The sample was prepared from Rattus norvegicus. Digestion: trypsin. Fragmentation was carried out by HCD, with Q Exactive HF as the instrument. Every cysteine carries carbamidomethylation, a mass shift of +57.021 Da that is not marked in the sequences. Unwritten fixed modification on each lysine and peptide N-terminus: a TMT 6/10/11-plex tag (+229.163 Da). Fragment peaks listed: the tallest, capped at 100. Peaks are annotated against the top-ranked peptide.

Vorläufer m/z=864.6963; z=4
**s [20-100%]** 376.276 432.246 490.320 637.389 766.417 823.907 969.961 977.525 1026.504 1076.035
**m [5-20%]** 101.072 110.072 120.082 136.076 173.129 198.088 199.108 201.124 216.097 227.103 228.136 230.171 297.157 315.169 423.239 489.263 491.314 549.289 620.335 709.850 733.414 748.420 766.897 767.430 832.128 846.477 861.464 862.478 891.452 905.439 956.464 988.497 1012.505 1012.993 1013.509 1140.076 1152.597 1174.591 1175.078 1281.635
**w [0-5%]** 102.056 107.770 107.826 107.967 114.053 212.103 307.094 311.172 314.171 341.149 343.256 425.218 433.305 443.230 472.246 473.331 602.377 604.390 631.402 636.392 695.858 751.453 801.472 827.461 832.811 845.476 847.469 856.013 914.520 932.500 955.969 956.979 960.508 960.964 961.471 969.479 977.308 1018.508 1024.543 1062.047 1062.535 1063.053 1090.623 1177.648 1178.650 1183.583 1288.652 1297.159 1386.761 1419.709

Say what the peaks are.
101.072 (Q immonium), 102.056 (E immonium), 110.072 (H immonium), 120.082 (F immonium), 136.076 (Y immonium), 173.129 (SL-CO internal), 198.088 (QS-H2O internal), 199.108 (PE-CO internal), 201.124 (SL internal), 212.103 (NP internal), 216.097 (QS internal), 227.103 (PE internal), 228.136 (VQ internal), 230.171 (tag ion), 297.157 (VQS-H2O internal), 315.169 (VQS internal), 341.149 (NPE internal), 376.276 (y1), 423.239 (y5-H2O++), 432.246 (y5++), 443.230 (QSLN internal), 489.263 (y6++), 490.320 (y2), 549.289 (b3), 620.335 (b4), 637.389 (y3), 709.850 (b10++), 733.414 (b5), 748.420 (y4-H2O), 823.907 (b12++), 845.476 (y5-H2O), 861.464 (b6), 905.439 (b13++), 960.508 (y6-NH3), 960.964 (b14-H2O++), 961.471 (b14-H2O++ 13C), 969.961 (b14++), 977.525 (y6), 1024.543 (b7), 1026.504 (b15++), 1076.035 (b16++), 1090.623 (y7), 1140.076 (b17++), 1152.597 (b8), 1174.591 (b18-H2O++), 1175.078 (b18-NH3++), 1177.648 (y8), 1178.650 (y8 13C), 1183.583 (b18++), 1281.635 (b9), 1297.159 (b20++), 1386.761 (y10-H2O)

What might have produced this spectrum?
- GFDALQYQEHLDYEIVQSLNPEFNK (prob. 0.99)

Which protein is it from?
RNA cytidine acetyltransferase (Nat10, A6HNS0), residues 329 to 353; it is shared, with other genes numbering 1.

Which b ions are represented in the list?
b3, b4, b5, b6, b7, b8, b9, b10, b12, b13, b14, b15, b16, b17, b18 and b20.

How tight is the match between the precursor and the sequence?
The mass error is +3.2 ppm, as the calculated m/z is 864.6935.

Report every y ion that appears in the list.
y1, y2, y3, y5, y6, y7 and y8.